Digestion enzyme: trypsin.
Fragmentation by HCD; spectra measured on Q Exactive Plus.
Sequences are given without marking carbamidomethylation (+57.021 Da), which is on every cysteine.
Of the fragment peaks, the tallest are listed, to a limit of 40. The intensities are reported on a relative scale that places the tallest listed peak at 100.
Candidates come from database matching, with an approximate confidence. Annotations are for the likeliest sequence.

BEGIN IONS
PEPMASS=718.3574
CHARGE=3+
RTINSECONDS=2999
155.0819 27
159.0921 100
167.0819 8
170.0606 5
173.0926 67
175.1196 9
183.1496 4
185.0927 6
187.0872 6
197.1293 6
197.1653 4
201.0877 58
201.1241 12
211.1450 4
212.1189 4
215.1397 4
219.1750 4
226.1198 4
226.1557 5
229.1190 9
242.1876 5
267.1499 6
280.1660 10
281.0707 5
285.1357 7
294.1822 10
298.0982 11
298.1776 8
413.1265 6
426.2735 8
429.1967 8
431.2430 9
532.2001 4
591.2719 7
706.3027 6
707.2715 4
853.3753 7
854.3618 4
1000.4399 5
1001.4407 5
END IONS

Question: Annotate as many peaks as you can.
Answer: y2 +FK 294.1822; y3 +H 431.2430; y4 +C 591.2719; y5 +D 706.3027; y6 +F 853.3753; y7 +F 1000.4399; b2 +AE 201.0877; b4 +LD 429.1967; a2 173.0926; int PS-H2O 167.0819; int PS 185.0927; int SL 201.1241; int KP 226.1557; int LD 229.1190; int IK 242.1876; int PSL-H2O 280.1660; int HF 285.1357; int CH 298.0982; int PSL 298.1776; int DCH 413.1265; int IKPS 426.2735; immonium W 159.0921; y7 M+1 1001.4407

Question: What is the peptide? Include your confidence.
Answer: AELDIKPSLWFFDCHFK - very strong

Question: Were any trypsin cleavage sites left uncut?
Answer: No site was missed.